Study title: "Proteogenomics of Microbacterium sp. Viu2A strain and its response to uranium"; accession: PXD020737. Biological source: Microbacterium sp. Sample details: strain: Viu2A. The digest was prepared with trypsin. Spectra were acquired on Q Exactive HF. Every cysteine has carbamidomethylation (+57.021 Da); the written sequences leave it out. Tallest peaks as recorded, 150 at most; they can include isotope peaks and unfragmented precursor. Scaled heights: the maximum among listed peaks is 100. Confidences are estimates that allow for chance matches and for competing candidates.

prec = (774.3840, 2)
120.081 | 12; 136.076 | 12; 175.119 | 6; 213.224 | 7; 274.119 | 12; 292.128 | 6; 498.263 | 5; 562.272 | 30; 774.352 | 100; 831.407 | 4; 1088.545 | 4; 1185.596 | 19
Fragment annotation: 175.119 y1+, 831.407 y7+, 1088.545 y10+, 1185.596 y11+, 292.128 b3+, 274.119 b3-H2O+, 120.081 immonium F
Interpretation: GSFAPTGVAWGIDNR
Estimated probability: 0.90
PTMs: none
Intensity explained: 29%
Bond coverage: 5 of 14
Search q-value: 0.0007
Order not shown by the fragments: G1-F3, T6-V8, A9-N14